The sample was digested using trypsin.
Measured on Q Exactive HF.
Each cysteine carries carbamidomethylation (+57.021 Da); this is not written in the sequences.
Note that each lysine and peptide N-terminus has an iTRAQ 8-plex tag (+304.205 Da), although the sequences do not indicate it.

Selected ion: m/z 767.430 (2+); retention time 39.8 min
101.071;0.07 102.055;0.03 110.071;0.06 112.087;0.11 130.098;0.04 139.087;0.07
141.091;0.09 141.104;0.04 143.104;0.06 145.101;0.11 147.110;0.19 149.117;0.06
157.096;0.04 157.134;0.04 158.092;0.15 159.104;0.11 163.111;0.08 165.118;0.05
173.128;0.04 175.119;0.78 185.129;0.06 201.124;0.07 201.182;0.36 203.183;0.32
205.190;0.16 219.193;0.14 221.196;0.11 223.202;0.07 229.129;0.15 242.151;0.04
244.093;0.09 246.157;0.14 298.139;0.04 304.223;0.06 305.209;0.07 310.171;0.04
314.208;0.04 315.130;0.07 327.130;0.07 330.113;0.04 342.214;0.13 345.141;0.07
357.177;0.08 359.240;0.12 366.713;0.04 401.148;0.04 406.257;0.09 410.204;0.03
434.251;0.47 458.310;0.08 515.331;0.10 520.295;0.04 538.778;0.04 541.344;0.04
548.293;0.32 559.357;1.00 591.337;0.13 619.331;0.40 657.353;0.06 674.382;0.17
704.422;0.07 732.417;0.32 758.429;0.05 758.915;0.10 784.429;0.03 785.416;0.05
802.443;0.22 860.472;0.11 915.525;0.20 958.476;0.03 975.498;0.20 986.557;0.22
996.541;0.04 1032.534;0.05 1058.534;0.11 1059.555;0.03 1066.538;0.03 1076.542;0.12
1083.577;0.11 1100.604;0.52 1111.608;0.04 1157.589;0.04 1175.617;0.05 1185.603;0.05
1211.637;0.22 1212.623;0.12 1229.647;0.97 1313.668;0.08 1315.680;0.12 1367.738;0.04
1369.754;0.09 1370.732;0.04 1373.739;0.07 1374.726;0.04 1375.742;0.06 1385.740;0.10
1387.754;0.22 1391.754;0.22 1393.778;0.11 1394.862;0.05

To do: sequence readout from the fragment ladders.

Precursor neutral mass is 1532.845 Da (m/z 767.430, charge state 2+).

y series read C-terminus first; origin at water plus a proton (19.018):
y1 175.119: +156.101 = R
y2 246.157: +71.038 = A
y3 359.240: +113.083 = L/I
y4 458.310: +99.070 = V
y5 559.357: +101.047 = T
y6 674.382: +115.025 = D
y7 802.443: +128.061 = Q
y8 915.525: +113.082 = L/I
y9 986.557: +71.032 = A
y10 1100.604: +114.047 = N
From the end of the y ladder to the whole peptide (MH+): 433.25 = E with the terminal +304.21

b series, N-terminal end first, starting from the mass of a proton (1.007):
b1 434.251: +433.244 = E with the terminal +304.21
b2 548.293: +114.042 = N
b3 619.331: +71.038 = A
b4 732.417: +113.086 = L/I
b5 860.472: +128.055 = Q
b6 975.498: +115.026 = D
b7 1076.542: +101.044 = T
b8 1175.617: +99.075 = V
Last b -> MH+ - H2O (whole peptide): 340.23 = a stretch that the mass alone does not identify

For the matched peptide, ENALQDTVLAR, the calculated mass is 1532.847 Da. The ladders do not distinguish L from I.

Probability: 99%
Explained peaks:
m/z 175.119: y1
m/z 246.157: y2
m/z 359.240: y3
m/z 458.310: y4
m/z 559.357: y5
m/z 674.382: y6
m/z 802.443: y7
m/z 915.525: y8
m/z 986.557: y9
m/z 1100.604: y10
m/z 434.251: b1
m/z 548.293: b2
m/z 619.331: b3
m/z 732.417: b4
m/z 860.472: b5
m/z 975.498: b6
m/z 1076.542: b7
m/z 1175.617: b8
m/z 158.092: y1-17
m/z 229.129: y2-17
m/z 342.214: y3-17
m/z 541.344: y5-18
m/z 657.353: y6-17
m/z 784.429: y7-18
m/z 785.416: y7-17
m/z 1083.577: y10-17
m/z 958.476: b6-17
m/z 1058.534: b7-18
m/z 1157.589: b8-18
m/z 406.257: a1
m/z 520.295: a2
m/z 591.337: a3
m/z 704.422: a4
m/z 758.429: prec-18(2+)
m/z 758.915: prec-17(2+)
m/z 157.134: internal-AL-28
m/z 173.128: internal-TV-28
m/z 185.129: internal-AL
m/z 201.124: internal-TV
m/z 242.151: internal-LQ
m/z 244.093: internal-QD
m/z 314.208: internal-TVL
m/z 327.130: internal-QDT-18
m/z 345.141: internal-QDT
m/z 357.177: internal-LQD
m/z 101.071: imm(Q)
m/z 102.055: imm(E)
m/z 112.087: imm(R-17)
m/z 305.209: tag ion